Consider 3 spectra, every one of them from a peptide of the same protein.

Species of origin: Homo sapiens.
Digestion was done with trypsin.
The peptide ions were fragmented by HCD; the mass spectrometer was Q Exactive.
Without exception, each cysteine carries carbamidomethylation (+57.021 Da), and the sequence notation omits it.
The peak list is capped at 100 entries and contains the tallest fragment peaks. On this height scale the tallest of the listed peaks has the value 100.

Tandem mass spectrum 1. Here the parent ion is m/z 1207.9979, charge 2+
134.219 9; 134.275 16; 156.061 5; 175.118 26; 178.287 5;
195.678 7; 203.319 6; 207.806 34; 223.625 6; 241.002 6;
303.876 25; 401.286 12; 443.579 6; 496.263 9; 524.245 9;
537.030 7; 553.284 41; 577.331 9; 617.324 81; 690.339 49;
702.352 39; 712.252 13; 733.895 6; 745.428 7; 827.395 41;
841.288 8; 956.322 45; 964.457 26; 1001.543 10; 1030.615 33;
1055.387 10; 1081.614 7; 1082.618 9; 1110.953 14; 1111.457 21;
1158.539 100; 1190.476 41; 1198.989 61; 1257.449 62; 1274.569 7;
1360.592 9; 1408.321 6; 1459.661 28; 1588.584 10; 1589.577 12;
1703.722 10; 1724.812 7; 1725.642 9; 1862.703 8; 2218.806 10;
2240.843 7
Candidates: {"GHGSEEDEDVSDGHHHHGPSHR": "99%"}
Annotated peaks:
- y1+, 175.118
- y4+, 496.263
- y5+, 553.284
- y6+, 690.339
- b7+, 712.252
- y7+, 827.395
- b8+, 841.288
- b9+, 956.322
- y8+, 964.457
- b10+, 1055.387
- y20++, 1110.953
- y20++ M+1, 1111.457
- y10+, 1158.539
- precursor-H2O++, 1198.989
- b12+, 1257.449
- y12+, 1360.592
- y13+, 1459.661
- b15+, 1588.584
- b15+ M+1, 1589.577
- y15+, 1703.722
- b16+, 1725.642
- b17+, 1862.703
- b21+, 2240.843

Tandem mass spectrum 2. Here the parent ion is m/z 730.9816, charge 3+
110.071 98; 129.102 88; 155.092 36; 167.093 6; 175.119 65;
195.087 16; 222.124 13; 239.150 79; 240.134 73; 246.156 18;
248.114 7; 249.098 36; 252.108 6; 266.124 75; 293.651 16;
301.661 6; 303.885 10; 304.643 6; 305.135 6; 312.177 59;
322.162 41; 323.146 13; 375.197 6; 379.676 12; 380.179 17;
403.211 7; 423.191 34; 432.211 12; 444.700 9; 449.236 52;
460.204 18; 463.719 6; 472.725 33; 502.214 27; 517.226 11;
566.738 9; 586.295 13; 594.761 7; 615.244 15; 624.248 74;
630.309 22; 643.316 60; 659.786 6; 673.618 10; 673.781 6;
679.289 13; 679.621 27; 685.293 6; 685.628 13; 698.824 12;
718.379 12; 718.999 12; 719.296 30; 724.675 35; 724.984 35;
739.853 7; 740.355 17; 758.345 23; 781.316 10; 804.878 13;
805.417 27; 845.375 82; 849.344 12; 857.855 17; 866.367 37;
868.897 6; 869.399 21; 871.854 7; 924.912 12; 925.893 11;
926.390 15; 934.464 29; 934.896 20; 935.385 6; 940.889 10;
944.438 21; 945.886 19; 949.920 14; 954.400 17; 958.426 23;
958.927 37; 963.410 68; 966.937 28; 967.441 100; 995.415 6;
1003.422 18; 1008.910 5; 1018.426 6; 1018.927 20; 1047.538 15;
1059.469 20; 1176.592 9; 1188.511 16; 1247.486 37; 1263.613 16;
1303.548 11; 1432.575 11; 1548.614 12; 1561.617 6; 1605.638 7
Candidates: {"HQGHGIEEDEDVSDGHHHR": "99%"}
Annotated peaks:
- immonium H, 110.071
- internal GH-CO, 167.093
- y1+, 175.119
- internal GH, 195.087
- b2-H2O+, 248.114
- b2-NH3+, 249.098
- internal GHG, 252.108
- b2+, 266.124
- y4++, 293.651
- b3-H2O+, 305.135
- y2+, 312.177
- y5++, 322.162
- b3+, 323.146
- y6++, 379.676
- b7++, 380.179
- y7++, 423.191
- y3-NH3+, 432.211
- b8++, 444.700
- y3+, 449.236
- b4+, 460.204
- y8-H2O++, 463.719
- y8++, 472.725
- b9++, 502.214
- b5+, 517.226
- b10++, 566.738
- y4+, 586.295
- y10++, 594.761
- b11-H2O++, 615.244
- b11++, 624.248
- b6+, 630.309
- y5+, 643.316
- b12++, 673.781
- y18+++, 685.293
- y18+++ M+1, 685.628
- y6+, 758.345
- y13++, 781.316
- y7+, 845.375
- y15-NH3++, 857.855
- y15++, 866.367
- b16++, 871.854
- y16-H2O++, 925.893
- y16-NH3++, 926.390
- y16++, 934.896
- y8+, 944.438
- y17-H2O++, 954.400
- y17++, 963.410
- b9+, 1003.422
- b18++, 1008.910
- y18-H2O++, 1018.426
- y18-NH3++, 1018.927
- y9+, 1059.469
- y10+, 1188.511
- b11+, 1247.486
- y11+, 1303.548
- y12+, 1432.575
- b14+, 1548.614
- y13+, 1561.617
- b15+, 1605.638

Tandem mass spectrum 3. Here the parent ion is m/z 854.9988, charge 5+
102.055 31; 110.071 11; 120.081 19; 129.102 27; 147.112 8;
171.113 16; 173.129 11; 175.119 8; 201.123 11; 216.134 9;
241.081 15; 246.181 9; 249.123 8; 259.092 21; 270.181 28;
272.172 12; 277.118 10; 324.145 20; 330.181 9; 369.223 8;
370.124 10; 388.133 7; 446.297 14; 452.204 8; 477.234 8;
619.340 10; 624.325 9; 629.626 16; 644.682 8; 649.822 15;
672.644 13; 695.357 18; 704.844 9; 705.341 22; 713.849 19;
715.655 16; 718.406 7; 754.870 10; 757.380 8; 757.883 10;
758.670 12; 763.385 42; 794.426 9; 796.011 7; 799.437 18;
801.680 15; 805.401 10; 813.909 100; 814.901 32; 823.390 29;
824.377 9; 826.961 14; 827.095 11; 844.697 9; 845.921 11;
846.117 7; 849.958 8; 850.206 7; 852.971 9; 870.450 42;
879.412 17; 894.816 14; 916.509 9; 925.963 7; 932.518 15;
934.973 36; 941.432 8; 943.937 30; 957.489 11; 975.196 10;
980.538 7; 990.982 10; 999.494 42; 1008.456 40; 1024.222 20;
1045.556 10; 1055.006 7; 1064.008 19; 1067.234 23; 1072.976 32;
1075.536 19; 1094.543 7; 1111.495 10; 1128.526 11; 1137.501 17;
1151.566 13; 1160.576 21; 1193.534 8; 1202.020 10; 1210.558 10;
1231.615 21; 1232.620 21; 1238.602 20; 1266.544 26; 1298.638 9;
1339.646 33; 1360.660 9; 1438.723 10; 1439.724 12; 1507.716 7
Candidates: {"WHQGPQHVHHGLVDEEEEEEEITVQFGHYVASHQPR": "99%"}
Annotated peaks:
- immonium E, 102.055
- immonium H, 110.071
- immonium F, 120.081
- internal GL, 171.113
- internal TV-CO, 173.129
- y1+, 175.119
- internal TV, 201.123
- internal EE-H2O, 241.081
- internal EE, 259.092
- internal GLV, 270.181
- y2+, 272.172
- b2+, 324.145
- internal EEE-H2O, 370.124
- internal EEE, 388.133
- b3+, 452.204
- y5+, 624.325
- b16+++, 629.626
- y11++, 649.822
- b17+++, 672.644
- y6+, 695.357
- y12-H2O++, 704.844
- y12-NH3++, 705.341
- y12++, 713.849
- b18+++, 715.655
- y13-NH3++, 754.870
- b13++, 757.380
- b13++ M+1, 757.883
- b19+++, 758.670
- y13++, 763.385
- y7+, 794.426
- b20+++, 801.680
- y14-NH3++, 805.401
- y14++, 813.909
- b14++, 814.901
- b21+++, 844.697
- y15++, 870.450
- b15++, 879.412
- y16-H2O++, 925.963
- y16++, 934.973
- b16++, 943.937
- y8+, 957.489
- y17-NH3++, 990.982
- y17++, 999.494
- b17++, 1008.456
- y18-H2O++, 1055.006
- y18++, 1064.008
- b18++, 1072.976
- y9+, 1094.543
- y19++, 1128.526
- b19++, 1137.501
- y10+, 1151.566
- b20++, 1202.020
- b21++, 1266.544
- y11+, 1298.638

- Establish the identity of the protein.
  Sarcoplasmic reticulum histidine-rich calcium-binding protein (HRC, P23327).

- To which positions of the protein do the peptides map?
  GHGSEEDEDVSDGHHHHGPSHR (218-239), HQGHGIEEDEDVSDGHHHR (273-291), WHQGPQHVHHGLVDEEEEEEEITVQFGHYVASHQPR (362-397).

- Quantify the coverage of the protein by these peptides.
  Sequence coverage is 11% (77 of 699 residues).